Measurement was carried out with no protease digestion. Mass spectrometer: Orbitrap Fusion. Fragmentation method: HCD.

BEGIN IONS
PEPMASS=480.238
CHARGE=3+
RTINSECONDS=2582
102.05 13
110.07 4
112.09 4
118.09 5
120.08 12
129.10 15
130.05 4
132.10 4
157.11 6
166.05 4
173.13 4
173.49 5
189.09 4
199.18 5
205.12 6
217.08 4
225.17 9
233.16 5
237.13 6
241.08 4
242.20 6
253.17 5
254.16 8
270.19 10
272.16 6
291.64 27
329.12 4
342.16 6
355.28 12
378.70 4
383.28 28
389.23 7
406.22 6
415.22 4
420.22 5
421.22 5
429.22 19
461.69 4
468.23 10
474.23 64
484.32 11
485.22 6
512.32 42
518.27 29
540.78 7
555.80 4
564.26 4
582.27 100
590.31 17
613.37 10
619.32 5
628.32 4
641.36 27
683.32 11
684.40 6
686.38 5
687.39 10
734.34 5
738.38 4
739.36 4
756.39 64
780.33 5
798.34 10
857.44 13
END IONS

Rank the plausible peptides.
1. RLLEEDTPRYM[+15.9949] (99%)

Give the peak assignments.
immonium E 102.05, immonium R-NH3 112.09, y1 166.05, int(DT-CO) 189.09, int(DT) 217.08, a2 242.20, b2-NH3 253.17, int(PR) 254.16, b2 270.19, y4^2+ 291.64, y2 329.12, y5^2+ 342.16, a3 355.28, b6^2+ 378.70, b3 383.28, b7-H2O^2+ 420.22, y3-CH4SO 421.22, b7^2+ 429.22, parent-H2O^3+ 474.23, a4 484.32, y3 485.22, b4 512.32, y4-CH4SO 518.27, b9^2+ 555.80, y4-H2O 564.26, y4 582.27, a5 613.37, y5-CH4SO 619.32, b10-H2O^2+ 628.32, b5 641.36, y5 683.32, y6-CH4SO 734.34, b6-H2O 738.38, b6-NH3 739.36, b6 756.39, y6-H2O 780.33, y6 798.34, b7 857.44